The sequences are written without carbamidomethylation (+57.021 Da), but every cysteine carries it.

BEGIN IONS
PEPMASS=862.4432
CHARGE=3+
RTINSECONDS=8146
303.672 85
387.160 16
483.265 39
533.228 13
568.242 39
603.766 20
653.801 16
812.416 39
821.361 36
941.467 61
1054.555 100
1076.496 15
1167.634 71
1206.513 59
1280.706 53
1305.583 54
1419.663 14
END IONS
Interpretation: DRN(+0.98)GFVMGEGAAVLILESLEHAQK
Assignment confidence: probable
Calculated monoisotopic mass: 2584.2955 Da
Precursor error: +4.7 ppm
Backbone bonds with an ion: 10 of 23
Source protein: 3-oxoacyl-[acyl-carrier-protein] synthase 2 (fabF, A0AAX1K2D4)
Residues whose order the peaks leave open: D1-N3, G4-M7, G8-A11, S18-E20, H21-K24
Fragment ions: y4 at 483.27 | y7 +SLE at 812.42 | y8 +E at 941.47 | y9 +L at 1054.56 | y10 +I at 1167.63 | y11 +L at 1280.71 | b3 +DRN(+0.98) at 387.16 | b7 at 821.36 | b11^2 at 568.24 | b12 +A at 1206.51 | b12^2 at 603.77 | b13 +V at 1305.58

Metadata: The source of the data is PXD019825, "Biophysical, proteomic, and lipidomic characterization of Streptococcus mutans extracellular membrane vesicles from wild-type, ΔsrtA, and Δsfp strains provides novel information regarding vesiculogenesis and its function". The biological source of the sample is Streptococcus mutans serotype C. Enzyme used for proteolysis: trypsin. Spectra were acquired on Q Exactive HF.